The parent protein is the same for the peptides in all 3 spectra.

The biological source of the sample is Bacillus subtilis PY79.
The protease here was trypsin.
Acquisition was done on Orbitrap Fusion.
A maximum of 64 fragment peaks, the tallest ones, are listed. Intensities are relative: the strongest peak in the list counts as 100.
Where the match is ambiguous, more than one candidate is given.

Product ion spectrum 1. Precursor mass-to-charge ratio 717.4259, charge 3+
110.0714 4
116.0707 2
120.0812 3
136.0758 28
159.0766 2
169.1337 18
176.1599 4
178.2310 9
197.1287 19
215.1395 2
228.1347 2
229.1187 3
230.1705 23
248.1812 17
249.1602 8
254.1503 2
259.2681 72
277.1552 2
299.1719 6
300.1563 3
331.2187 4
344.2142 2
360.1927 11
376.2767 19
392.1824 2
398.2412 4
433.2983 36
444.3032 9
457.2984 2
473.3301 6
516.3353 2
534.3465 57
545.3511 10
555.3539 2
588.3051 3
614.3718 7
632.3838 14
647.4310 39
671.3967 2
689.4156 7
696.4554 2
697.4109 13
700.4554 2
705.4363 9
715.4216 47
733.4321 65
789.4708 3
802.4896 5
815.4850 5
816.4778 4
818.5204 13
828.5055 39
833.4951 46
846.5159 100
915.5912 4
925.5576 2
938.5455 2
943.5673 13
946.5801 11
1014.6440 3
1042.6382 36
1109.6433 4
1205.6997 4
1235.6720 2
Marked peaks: 376.2767 y1, 433.2983 y2, 534.3465 y3, 647.4310 y4, 331.2187 b1, 444.3032 b2, 545.3511 b3, 632.3838 b4, 733.4321 b5, 846.5159 b6, 943.5673 b7, 1042.6382 b8, 1205.6997 b9, 516.3353 y3-H2O, 700.4554 y5-H2O, 815.4850 y6-NH3, 614.3718 b4-H2O, 715.4216 b5-H2O, 828.5055 b6-H2O, 925.5576 b7-H2O, 705.4363 a5, 818.5204 a6, 1014.6440 a8, 159.0766 internal TG, 169.1337 internal PV-CO, 197.1287 internal PV, 215.1395 internal LT, 228.1347 internal LN, 249.1602 internal YL-CO, 277.1552 internal YL, 299.1719 internal LNA, 360.1927 internal PVY, 136.0758 Y immonium, 230.1705 tag ion
Interpretation: (tmt)-TLTSTLPVYLNALTGK(tmt) [probable]

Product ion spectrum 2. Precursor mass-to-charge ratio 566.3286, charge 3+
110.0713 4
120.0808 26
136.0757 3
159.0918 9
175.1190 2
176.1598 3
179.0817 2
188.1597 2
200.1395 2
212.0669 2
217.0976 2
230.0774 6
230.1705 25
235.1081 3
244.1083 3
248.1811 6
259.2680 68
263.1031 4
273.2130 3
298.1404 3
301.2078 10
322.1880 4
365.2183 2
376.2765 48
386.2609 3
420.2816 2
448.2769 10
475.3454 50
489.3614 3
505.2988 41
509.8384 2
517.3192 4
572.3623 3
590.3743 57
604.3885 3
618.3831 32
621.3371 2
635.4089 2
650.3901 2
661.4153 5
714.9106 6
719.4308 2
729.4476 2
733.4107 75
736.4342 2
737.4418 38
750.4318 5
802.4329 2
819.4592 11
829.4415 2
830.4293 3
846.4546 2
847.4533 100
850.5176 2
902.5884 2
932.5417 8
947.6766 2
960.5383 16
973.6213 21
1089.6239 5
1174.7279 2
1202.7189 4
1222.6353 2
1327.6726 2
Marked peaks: 376.2765 y1, 475.3454 y2, 590.3743 y3, 737.4418 y4, 301.2078 b1, 448.2769 b2, 505.2988 b3, 618.3831 b4, 733.4107 b5, 847.4533 b6, 960.5383 b7, 1222.6353 b9, 572.3623 y3-H2O, 719.4308 y4-H2O, 829.4415 b6-H2O, 830.4293 b6-NH3, 273.2130 a1, 420.2816 a2, 819.4592 a6, 932.5417 a7, 230.0774 internal DN, 235.1081 internal FD-CO, 263.1031 internal FD, 120.0808 F immonium, 230.1705 tag ion
Interpretation: (tmt)-AFGIDNLFDVK(tmt) [confident]

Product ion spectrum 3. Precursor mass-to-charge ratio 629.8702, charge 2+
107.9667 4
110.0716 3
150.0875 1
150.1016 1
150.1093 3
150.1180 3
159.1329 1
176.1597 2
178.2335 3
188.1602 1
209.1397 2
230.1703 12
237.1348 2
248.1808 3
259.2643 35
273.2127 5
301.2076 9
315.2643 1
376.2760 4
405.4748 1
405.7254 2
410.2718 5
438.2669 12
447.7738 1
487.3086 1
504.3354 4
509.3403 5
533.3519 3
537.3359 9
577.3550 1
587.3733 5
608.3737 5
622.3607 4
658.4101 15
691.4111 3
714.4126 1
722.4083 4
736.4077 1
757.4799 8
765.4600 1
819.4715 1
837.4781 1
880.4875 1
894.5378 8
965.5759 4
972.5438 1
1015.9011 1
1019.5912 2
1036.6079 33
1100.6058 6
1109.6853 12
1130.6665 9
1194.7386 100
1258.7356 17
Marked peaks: 376.2760 y1, 504.3354 y2, 722.4083 y4, 301.2076 b1, 438.2669 b2, 537.3359 b3, 608.3737 b4, 487.3086 y2-NH3, 587.3733 y3-CH4SO, 658.4101 y4-CH4SO, 757.4799 y5-CH4SO, 894.5378 y6-CH4SO, 691.4111 b5-CH4SO, 819.4715 b6-CH4SO, 273.2127 a1, 410.2718 a2, 509.3403 a3, 1258.7356 precursor, 110.0716 H immonium, 230.1703 tag ion
Interpretation: (tmt)-AHVAM(ox)QK(tmt) [confident]

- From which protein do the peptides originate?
  Protein translocase subunit SecA (secA, P28366).

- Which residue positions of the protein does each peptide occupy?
  TLTSTLPVYLNALTGK (107-122), AFGIDNLFDVK (272-282), AHVAMQK (296-302).

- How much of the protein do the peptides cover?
  4%, that is 34 of 841 residues.